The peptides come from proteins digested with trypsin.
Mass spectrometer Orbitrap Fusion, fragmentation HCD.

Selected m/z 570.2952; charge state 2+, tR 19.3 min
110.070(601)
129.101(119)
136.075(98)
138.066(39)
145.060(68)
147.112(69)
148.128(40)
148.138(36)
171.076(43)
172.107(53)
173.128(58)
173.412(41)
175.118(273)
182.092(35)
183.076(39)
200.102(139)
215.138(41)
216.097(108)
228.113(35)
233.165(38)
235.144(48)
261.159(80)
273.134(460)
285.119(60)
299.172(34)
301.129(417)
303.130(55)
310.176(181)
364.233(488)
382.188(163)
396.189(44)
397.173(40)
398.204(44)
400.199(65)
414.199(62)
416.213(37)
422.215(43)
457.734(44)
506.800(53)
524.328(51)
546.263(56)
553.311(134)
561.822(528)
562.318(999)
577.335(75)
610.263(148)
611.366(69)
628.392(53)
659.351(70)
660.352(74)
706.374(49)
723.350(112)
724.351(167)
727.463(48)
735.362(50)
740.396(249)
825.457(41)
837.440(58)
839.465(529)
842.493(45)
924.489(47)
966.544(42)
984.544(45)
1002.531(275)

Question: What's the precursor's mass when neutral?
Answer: A neutral mass of 1138.576 Da follows from (m/z − 1.00728) × 2.

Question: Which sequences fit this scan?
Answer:
* HYVYSTLTR (almost certain)

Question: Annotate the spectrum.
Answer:
- 110.070: immonium H
- 839.465: y7
- 273.134: a2
- 301.129: b2
- 1002.531: y8
- 175.118: y1
- 740.396: y6
- 382.188: b3-H2O
- 136.075: immonium Y
- 577.335: y5
- 400.199: b3
Probable co-eluting peptide: SGASLLSNM(ox)SR, 2+, precursor 569.78. Ions: b2 145.060, b3 216.097, b4 303.130, b5 416.213, y5 610.263, y6 723.350